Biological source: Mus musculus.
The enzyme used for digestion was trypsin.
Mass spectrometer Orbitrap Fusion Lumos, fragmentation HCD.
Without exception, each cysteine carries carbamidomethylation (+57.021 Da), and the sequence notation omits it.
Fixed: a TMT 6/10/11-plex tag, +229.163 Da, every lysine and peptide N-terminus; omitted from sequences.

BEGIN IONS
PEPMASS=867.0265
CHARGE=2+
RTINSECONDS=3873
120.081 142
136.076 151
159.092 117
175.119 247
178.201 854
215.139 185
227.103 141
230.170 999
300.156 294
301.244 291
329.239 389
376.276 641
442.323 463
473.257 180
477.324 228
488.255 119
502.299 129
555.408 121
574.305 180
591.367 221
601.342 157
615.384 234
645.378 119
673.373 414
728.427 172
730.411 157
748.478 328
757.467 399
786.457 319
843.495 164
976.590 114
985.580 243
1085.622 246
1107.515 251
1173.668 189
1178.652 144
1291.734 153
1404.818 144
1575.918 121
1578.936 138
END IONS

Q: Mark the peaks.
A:
230.17 → cleaved tag
376.28 → y1
442.32 → b2
757.47 → b5
329.24 → b1
748.48 → y5
301.24 → a1
985.58 → b7
477.32 → y2
1291.73 → y10
1178.65 → y9
1404.82 → y11
555.41 → b3
976.59 → y7

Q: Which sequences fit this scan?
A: VIISDIDGTITK 0.99

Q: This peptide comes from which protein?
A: Phosphatidate phosphatase LPIN2 (Lpin2, Q99PI5), residues 682 to 693.

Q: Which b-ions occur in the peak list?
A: b1, b2, b3, b5 and b7.

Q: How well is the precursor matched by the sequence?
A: Computed m/z 867.0267, giving -0.2 ppm error.

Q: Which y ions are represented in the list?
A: y1, y2, y5, y7, y9, y10 and y11.